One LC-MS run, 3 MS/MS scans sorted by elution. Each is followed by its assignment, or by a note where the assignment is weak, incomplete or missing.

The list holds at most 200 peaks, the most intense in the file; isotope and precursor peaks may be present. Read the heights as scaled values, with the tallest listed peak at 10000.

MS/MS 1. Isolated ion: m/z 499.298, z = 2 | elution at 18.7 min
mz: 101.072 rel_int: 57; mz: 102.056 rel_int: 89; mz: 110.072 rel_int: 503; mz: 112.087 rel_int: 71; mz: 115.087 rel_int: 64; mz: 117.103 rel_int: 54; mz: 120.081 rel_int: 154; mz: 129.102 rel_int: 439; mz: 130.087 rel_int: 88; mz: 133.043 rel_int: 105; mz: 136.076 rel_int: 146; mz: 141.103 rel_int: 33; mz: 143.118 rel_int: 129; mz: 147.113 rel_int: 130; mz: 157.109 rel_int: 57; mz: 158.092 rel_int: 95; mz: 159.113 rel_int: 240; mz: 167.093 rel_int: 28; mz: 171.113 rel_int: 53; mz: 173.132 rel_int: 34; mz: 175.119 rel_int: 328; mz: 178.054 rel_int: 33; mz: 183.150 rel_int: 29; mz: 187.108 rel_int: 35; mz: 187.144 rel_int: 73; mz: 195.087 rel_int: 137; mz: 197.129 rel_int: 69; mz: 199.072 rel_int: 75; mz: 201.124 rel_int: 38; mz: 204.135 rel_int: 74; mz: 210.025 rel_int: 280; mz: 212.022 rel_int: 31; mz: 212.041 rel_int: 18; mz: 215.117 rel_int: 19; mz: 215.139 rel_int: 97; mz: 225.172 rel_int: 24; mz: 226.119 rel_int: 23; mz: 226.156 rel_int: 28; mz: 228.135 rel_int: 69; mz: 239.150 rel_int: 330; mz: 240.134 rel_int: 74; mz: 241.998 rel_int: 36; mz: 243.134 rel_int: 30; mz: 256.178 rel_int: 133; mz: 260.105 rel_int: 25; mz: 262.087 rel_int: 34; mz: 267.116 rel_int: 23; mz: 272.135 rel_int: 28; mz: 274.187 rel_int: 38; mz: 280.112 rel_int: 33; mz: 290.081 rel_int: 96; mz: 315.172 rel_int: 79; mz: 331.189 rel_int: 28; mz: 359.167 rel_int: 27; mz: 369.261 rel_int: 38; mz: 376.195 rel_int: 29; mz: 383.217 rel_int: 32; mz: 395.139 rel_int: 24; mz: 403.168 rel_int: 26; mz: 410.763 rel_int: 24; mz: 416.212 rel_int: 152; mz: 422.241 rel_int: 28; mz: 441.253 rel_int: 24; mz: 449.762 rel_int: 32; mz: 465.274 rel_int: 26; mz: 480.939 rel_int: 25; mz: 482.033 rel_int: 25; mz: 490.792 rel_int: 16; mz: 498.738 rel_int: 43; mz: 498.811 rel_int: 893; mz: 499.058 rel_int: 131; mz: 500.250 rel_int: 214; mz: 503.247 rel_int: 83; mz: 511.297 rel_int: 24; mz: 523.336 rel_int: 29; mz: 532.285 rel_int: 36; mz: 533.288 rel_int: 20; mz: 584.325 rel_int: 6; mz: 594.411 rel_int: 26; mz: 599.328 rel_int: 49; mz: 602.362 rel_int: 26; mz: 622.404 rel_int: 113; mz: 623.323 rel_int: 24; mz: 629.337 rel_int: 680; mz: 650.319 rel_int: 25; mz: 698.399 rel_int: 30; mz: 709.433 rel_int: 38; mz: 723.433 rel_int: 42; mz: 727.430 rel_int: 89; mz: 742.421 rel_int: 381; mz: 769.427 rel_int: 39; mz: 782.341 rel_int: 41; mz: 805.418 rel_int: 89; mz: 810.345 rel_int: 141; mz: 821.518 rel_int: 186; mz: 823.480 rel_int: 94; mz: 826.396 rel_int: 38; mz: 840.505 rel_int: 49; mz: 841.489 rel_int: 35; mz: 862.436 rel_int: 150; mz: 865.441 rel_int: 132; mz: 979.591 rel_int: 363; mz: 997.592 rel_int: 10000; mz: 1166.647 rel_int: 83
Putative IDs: {"VRLPGVSGGR": "fairly confident"}
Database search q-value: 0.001
Protein: Hsp20/alpha crystallin superfamily protein (ACA1_209250, L8GZP5)
Precursor neutral mass: 996.581 Da
Peak annotations: [(112.087, "imm(R-17)"), (157.109, "y1-18"), (158.092, "y1-17"), (175.119, "y1"), (215.117, "y2-17"), (239.150, "b2-17"), (256.178, "b2"), (272.135, "y3-17"), (315.172, "y7^2"), (359.167, "y4-17"), (369.261, "b3"), (376.195, "y4"), (441.253, "y9-17^2"), (449.762, "y9^2"), (523.336, "b5"), (532.285, "y6"), (533.288, "y6 13C"), (594.411, "a6"), (622.404, "b6"), (629.337, "y7"), (709.433, "b7"), (742.421, "y8"), (823.480, "b9"), (997.592, "prec")]

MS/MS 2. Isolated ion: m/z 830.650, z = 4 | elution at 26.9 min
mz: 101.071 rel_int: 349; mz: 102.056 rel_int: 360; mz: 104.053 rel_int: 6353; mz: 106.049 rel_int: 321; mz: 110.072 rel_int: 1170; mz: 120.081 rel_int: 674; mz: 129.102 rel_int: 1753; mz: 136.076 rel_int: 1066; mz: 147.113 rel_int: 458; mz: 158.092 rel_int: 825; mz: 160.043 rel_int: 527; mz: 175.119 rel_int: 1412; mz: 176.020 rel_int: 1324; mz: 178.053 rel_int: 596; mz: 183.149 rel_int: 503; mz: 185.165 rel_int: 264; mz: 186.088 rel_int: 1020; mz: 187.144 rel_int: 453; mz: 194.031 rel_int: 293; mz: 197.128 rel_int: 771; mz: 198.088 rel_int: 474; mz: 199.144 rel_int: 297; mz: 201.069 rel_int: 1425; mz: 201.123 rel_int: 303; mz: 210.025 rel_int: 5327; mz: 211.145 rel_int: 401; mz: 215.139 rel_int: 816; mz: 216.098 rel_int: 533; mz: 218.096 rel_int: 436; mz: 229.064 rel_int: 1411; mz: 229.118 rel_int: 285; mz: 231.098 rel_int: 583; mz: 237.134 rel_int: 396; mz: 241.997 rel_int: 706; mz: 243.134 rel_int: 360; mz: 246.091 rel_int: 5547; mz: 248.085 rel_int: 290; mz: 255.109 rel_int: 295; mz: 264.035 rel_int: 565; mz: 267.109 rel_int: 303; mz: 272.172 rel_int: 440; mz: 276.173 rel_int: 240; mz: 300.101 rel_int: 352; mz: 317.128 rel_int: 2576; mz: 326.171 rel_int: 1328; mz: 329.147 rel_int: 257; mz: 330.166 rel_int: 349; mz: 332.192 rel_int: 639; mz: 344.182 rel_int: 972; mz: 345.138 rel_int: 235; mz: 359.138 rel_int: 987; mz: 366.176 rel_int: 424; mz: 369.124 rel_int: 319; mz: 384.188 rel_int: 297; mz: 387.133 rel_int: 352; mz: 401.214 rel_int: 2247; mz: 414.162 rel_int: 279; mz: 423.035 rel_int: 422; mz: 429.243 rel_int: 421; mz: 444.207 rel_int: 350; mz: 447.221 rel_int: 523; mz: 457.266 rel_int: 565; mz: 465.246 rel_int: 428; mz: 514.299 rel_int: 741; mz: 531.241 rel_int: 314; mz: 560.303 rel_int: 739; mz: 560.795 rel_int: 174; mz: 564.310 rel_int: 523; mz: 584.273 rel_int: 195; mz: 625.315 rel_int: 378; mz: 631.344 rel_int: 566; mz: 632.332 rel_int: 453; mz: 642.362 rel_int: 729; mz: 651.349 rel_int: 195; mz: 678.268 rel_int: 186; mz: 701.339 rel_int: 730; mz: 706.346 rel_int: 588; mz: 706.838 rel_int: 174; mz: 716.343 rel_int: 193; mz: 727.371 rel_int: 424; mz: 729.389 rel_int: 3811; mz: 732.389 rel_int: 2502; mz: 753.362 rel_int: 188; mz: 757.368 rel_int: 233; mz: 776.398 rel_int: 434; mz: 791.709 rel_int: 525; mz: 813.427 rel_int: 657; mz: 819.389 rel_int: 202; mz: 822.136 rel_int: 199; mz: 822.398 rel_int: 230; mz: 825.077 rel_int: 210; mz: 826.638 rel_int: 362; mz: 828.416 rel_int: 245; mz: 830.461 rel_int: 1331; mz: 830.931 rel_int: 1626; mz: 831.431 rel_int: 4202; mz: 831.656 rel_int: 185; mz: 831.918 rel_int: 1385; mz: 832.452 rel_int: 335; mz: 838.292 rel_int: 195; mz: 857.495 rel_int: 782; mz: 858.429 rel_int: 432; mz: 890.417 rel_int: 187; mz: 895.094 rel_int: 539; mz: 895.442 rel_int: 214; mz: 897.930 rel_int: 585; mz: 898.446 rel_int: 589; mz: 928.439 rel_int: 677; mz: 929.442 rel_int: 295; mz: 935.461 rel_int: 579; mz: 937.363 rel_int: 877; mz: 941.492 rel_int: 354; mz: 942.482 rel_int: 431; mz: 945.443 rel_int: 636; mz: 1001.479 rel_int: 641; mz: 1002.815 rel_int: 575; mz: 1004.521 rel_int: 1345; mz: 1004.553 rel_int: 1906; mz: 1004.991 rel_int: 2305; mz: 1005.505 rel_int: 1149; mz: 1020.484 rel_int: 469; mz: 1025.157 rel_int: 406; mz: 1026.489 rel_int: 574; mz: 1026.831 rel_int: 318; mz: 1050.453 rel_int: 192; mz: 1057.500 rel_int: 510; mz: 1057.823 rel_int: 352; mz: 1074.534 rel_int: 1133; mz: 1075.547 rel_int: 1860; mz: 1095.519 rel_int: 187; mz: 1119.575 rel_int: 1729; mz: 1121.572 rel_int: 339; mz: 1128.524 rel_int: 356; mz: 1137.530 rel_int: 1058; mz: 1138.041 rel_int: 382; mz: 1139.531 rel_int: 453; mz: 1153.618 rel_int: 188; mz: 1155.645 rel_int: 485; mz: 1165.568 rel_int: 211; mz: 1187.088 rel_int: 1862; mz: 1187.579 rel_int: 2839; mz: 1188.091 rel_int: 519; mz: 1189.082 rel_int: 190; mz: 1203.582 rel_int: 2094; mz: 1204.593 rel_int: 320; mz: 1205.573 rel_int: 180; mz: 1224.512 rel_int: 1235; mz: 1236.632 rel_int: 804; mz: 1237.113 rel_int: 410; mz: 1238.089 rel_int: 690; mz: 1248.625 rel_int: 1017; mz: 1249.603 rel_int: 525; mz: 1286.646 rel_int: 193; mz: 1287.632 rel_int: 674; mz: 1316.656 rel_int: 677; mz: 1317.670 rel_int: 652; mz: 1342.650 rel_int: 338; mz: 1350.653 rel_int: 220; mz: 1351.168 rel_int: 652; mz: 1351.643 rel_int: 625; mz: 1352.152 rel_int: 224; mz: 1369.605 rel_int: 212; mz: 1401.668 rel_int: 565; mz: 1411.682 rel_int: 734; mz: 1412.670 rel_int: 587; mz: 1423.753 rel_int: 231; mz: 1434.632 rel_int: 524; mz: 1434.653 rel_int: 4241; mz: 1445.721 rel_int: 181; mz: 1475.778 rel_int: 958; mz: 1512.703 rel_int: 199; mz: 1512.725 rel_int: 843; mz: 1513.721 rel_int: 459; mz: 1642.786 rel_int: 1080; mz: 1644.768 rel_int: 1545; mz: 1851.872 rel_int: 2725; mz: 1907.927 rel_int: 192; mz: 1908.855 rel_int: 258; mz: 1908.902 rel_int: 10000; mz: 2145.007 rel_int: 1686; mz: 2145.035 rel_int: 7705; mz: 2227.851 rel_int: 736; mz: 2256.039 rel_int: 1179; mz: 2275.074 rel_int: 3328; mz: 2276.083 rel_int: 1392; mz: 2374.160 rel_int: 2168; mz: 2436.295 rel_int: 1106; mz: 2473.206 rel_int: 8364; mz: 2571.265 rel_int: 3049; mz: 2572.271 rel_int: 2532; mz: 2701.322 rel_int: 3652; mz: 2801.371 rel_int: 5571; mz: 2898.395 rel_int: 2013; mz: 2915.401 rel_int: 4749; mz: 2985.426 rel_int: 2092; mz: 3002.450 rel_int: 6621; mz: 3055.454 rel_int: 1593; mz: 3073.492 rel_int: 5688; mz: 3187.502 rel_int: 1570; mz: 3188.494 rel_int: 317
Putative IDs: {"MNASNTEVVVEHVGGPNATYEDFKSQLPER isolated at M+1": "confident"}
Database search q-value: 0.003
Protein: Actophorin, putative (ACA1_296340, L8HMC3)
Precursor neutral mass: 3318.571 Da (M+1 peak)
Peak annotations: [(101.071, "imm(Q)"), (102.056, "imm(E)"), (104.053, "imm(M)"), (110.072, "imm(H)"), (120.081, "imm(F)"), (136.076, "imm(Y)"), (158.092, "y1-17"), (175.119, "y1"), (183.149, "LP-28 internal"), (186.088, "NA internal"), (198.088, "NT-18 internal"), (199.144, "VV internal"), (201.123, "EV-28 internal"), (211.145, "LP internal"), (216.098, "NT internal"), (218.096, "a2"), (229.064, "b2-17"), (229.118, "EV internal"), (231.098, "TE internal"), (237.134, "HV internal"), (246.091, "b2"), (267.109, "EH internal"), (276.173, "FK internal"), (300.101, "b3-17"), (317.128, "b3"), (330.166, "TEV internal"), (345.138, "NTE internal"), (366.176, "VEH internal"), (384.188, "y3-17"), (387.133, "b4-17"), (401.214, "y3"), (429.243, "y7^2"), (444.207, "NTEV internal"), (465.246, "VVEH internal"), (514.299, "y4"), (560.303, "y9^2"), (642.362, "y5"), (706.346, "y11^2"), (729.389, "y6"), (791.709, "y21^3"), (857.495, "y7"), (897.930, "y15^2"), (945.443, "b19-18^2"), (1001.479, "y27^3"), (1004.553, "y8"), (1025.157, "y28^3"), (1119.575, "y9"), (1128.524, "y20-18^2"), (1137.530, "y20^2"), (1138.041, "y20^2 13C"), (1187.088, "y21^2"), (1236.632, "y22^2"), (1248.625, "y10"), (1350.653, "y24^2"), (1411.682, "y11"), (1512.725, "y12"), (1513.721, "y12 13C"), (1851.872, "y16"), (1907.927, "b19"), (1908.902, "y17"), (2145.035, "y19"), (2256.039, "y20-18"), (2571.265, "y23"), (2572.271, "y23 13C"), (2801.371, "y25"), (2898.395, "y26-17"), (2915.401, "y26"), (2985.426, "y27-17"), (3002.450, "y27"), (3055.454, "y28-18"), (3073.492, "y28"), (3187.502, "y29"), (3188.494, "y29 13C")]

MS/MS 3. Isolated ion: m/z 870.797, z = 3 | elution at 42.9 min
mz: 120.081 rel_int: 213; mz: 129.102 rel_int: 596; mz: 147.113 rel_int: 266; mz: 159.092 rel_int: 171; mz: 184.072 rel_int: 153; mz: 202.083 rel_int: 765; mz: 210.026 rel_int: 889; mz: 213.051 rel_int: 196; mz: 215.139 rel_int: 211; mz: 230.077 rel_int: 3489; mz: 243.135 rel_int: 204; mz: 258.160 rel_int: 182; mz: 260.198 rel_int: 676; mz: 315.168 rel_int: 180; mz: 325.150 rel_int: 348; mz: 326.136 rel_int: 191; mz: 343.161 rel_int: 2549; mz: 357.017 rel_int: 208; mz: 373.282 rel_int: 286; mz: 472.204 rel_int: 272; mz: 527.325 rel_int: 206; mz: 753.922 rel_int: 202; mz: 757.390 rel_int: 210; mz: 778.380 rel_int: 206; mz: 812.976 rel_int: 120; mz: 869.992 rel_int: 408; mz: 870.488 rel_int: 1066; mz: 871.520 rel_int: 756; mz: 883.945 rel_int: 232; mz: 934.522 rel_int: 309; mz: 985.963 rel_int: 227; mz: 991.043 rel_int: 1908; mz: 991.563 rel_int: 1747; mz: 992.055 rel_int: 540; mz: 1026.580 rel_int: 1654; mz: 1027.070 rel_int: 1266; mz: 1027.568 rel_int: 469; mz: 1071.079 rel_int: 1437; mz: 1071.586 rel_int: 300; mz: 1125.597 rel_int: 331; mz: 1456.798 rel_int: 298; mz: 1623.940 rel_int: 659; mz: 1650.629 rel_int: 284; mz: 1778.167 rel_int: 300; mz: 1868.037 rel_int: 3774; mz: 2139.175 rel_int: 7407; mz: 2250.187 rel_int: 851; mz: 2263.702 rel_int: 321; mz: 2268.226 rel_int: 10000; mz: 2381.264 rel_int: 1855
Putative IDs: {"NDIESAIEDNIR(+14.02)GNLDQLNVLLK": "doubtful", "NDIESAIEDNIRGNLD(+14.02)QLNVLLK": "doubtful", "NDIESAIED(+14.02)NIRGNLDQLNVLLK": "doubtful", "NDIESAIE(+14.02)DNIRGNLDQLNVLLK": "doubtful"}
Protein: HAM1-like N-terminal domain-containing protein (ACA1_113500, L8H497)
Precursor neutral mass: 2609.369 Da
Peak annotations under the best match: [(129.102, "y1-18"), (147.113, "y1"), (202.083, "a2"), (213.051, "b2-17"), (215.139, "IE-28 internal"), (230.077, "b2"), (243.135, "IE internal"), (260.198, "y2"), (315.168, "a3"), (325.150, "b3-18"), (326.136, "b3-17"), (343.161, "b3"), (373.282, "y3"), (472.204, "b4"), (778.380, "b14^2"), (934.522, "y16^2"), (991.043, "y17^2"), (1026.580, "y18^2"), (1125.597, "y20-18^2"), (1623.940, "y14"), (1868.037, "y16"), (2139.175, "y19"), (2250.187, "y20-18"), (2268.226, "y20"), (2381.264, "y21")]

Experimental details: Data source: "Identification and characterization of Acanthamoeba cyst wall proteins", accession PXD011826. Origin (species): Acanthamoeba castellanii str. Neff. Proteomic identification of cyst wall proteins of Acanthamoeba castellanii from purified mature cyst walls. Biological replicates were digested in solution or in gel with trypsin or chymotrypsin and analysed by LC-MS/MS to identify lectin families. Conditions of this sample: strain: Neff; material: purified mature cyst walls. The protease used was trypsin.